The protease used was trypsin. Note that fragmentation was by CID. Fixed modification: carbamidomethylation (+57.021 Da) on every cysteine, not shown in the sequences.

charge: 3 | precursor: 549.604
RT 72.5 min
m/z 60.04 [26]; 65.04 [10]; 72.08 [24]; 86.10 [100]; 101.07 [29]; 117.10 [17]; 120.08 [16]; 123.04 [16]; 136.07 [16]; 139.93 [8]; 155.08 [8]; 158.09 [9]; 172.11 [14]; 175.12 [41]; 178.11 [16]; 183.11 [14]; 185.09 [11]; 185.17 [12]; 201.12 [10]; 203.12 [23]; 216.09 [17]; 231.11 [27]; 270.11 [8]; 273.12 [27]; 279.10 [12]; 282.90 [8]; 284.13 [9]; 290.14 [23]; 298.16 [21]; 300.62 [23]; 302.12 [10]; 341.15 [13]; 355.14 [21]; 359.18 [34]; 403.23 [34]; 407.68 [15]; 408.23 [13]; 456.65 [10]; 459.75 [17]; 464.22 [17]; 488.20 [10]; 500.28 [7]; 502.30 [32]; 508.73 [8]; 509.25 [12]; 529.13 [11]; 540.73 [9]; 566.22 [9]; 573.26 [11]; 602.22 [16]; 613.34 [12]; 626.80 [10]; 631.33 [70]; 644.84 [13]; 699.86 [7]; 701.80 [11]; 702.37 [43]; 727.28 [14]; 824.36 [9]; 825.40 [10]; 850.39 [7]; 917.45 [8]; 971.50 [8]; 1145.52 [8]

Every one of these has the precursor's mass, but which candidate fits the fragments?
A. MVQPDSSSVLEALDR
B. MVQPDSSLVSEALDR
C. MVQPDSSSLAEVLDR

C, peptide MVQPDSSSLAEVLDR. Number of matched b and y ions: 4 for A, 4 for B and 8 for C.

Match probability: 0.99
Assigned peaks: y1 = 175.12, y2 = 290.14, y3 = 403.23, y4 = 502.30, y5 = 631.33, y6 = 702.37, b3 = 359.18, b11 = 1145.52, y1-NH3 = 158.09, y2-NH3 = 273.12, y5-H2O = 613.34, y13-H2O^2 = 699.86, a2 = 203.12, imm. V = 72.08, imm. L/I = 86.10, imm. Q = 101.07